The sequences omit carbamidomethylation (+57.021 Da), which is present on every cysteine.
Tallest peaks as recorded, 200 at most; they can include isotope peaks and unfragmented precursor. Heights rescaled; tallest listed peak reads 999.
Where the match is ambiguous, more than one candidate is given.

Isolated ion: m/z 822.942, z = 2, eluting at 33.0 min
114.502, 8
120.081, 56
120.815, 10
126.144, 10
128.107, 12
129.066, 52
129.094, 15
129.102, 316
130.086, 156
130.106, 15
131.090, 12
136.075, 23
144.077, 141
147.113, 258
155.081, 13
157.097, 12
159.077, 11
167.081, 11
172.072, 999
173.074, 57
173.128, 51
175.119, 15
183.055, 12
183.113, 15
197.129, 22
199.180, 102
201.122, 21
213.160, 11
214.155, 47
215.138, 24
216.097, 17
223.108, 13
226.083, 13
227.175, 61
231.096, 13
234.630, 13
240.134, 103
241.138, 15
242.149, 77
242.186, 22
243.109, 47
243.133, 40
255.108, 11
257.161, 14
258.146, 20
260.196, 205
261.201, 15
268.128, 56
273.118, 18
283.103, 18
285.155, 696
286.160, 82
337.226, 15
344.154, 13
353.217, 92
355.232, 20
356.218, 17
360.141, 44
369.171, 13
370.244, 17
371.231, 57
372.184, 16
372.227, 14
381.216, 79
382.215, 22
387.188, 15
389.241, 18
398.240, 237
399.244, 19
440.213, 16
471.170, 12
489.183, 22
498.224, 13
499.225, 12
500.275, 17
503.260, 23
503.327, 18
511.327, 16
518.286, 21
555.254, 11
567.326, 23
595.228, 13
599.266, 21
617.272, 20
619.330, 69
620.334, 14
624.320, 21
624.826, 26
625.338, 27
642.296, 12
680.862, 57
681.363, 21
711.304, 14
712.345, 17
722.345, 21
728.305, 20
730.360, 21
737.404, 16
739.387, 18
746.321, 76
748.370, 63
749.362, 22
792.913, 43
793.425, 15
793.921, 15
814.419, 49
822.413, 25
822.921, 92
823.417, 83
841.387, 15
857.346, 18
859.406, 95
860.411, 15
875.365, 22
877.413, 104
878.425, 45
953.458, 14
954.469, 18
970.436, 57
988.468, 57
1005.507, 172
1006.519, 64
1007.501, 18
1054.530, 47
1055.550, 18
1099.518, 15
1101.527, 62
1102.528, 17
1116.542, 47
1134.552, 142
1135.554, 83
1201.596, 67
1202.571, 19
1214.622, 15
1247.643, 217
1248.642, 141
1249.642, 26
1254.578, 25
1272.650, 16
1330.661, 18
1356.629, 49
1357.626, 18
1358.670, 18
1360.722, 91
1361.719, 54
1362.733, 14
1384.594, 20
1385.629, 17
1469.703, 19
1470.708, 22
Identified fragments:
| m/z | ion |
|---|---|
| 147.113 | y1 |
| 260.196 | y2 |
| 389.241 | y3 |
| 518.286 | y4 |
| 619.330 | y5 |
| 748.370 | y6 |
| 877.413 | y7 |
| 1005.507 | y8 |
| 503.260 | y8²⁺ |
| 1134.552 | y9 |
| 1247.643 | y10 |
| 624.320 | y10²⁺ |
| 1360.722 | y11 |
| 680.862 | y11²⁺ |
| 737.404 | y12²⁺ |
| 172.072 | b1 |
| 285.155 | b2 |
| 398.240 | b3 |
| 511.327 | b4 |
| 129.102 | y1-H2O |
| 130.086 | y1-NH3 |
| 242.186 | y2-H2O |
| 371.231 | y3-H2O |
| 500.275 | y4-H2O |
| 730.360 | y6-H2O |
| 859.406 | y7-H2O |
| 1116.542 | y9-H2O |
| 268.128 | b2-NH3 |
| 381.216 | b3-NH3 |
| 144.077 | a1 |
| 257.161 | a2 |
| 370.244 | a3 |
| 814.419 | precursor-NH3²⁺ |
| 199.180 | internal II-CO |
| 215.138 | internal LE-CO |
| 227.175 | internal II |
| 231.096 | internal ET |
| 240.134 | internal EK-H2O |
| 243.133 | internal LE |
| 258.146 | internal EK |
| 356.218 | internal ILE |
| 360.141 | internal EET |
| 387.188 | internal EKE |
| 489.183 | internal EETE |
| 130.106 | y1-H2O M+1 |
| 131.090 | y1-NH3 M+1 |
| 173.074 | b1 M+1 |
| 241.138 | internal EK-H2O M+1 |
| 261.201 | y2 M+1 |
| 286.160 | b2 M+1 |
| 382.215 | b3-NH3 M+1 |
| 399.244 | b3 M+1 |
| 620.334 | y5 M+1 |
| 624.826 | y10²⁺ M+1 |
| 681.363 | y11²⁺ M+1 |
| 860.411 | y7-H2O M+1 |
| 1135.554 | y9 M+1 |
| 1248.642 | y10 M+1 |
| 1249.642 | y10 M+2 |
| 1361.719 | y11 M+1 |
| 1362.733 | y11 M+2 |
Ranked matches: {"[+43.0058]-QIILEKEETEELK": "99%"}
Modifications: carbamylation on the N-terminus
Chemical formula: C71H121N17O27
Calculated monoisotopic mass: 1643.8618 Da
Share of listed intensity explained: 71%
Species: Homo sapiens
Order taken from the database: none

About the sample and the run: The sample derives from Homo sapiens. Sample details: material: lung tissue; clinical group: adjacent non-tumor lung; method: label-free LC-MS/MS, Q Exactive, basic reversed-phase fractionation; fraction: bRPLC fraction 10. Cleaved with trypsin. MS2 fragmentation method: HCD.